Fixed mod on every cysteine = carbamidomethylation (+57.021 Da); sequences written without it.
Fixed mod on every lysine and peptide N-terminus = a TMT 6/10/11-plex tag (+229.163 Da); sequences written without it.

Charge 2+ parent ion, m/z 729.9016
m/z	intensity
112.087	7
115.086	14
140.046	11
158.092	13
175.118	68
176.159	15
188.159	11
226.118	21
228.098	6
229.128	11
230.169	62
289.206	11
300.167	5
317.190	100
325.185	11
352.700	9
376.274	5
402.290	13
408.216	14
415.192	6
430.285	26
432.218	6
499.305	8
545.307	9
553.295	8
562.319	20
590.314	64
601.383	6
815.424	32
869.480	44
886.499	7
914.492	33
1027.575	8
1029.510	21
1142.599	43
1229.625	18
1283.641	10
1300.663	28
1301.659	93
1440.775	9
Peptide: SLCPQVIDAAR (confidence 99%)
Mods: only the fixed ones
Molecular formula: C59[13C]4H108N17[15N]O19S
Precursor error: +1.6 ppm
Share of listed intensity explained: 72%
Bond coverage: 7 of 10
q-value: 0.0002
Measured neutral mass: 1457.789 Da
Order not fixed by the main ion series: S1-L2, P4-Q5
Fragment annotation:
112.087	7	R-NH3 immonium
115.086	14	?
140.046	11	?
158.092	13	y1-NH3
175.118	68	y1
176.159	15	?
188.159	11	?
226.118	21	int(PQ)
228.098	6	?
229.128	11	y2-NH3
230.169	62	tag ion
289.206	11	a1
300.167	5	y3-NH3
317.190	100	y3
325.185	11	int(PQV)
352.700	9	?
376.274	5	?
402.290	13	a2
408.216	14	?
415.192	6	y4-NH3
430.285	26	b2
432.218	6	y4
499.305	8	?
545.307	9	y5
553.295	8	int(PQVID)
562.319	20	a3
590.314	64	b3
601.383	6	?
815.424	32	b5
869.480	44	y8
886.499	7	a6
914.492	33	b6
1027.575	8	b7
1029.510	21	y9
1142.599	43	b8
1229.625	18	?
1283.641	10	?
1300.663	28	?
1301.659	93	?
1440.775	9	?

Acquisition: The sample derives from Nematostella vectensis. Protein cleavage by trypsin. Instrument for these spectra: Q Exactive.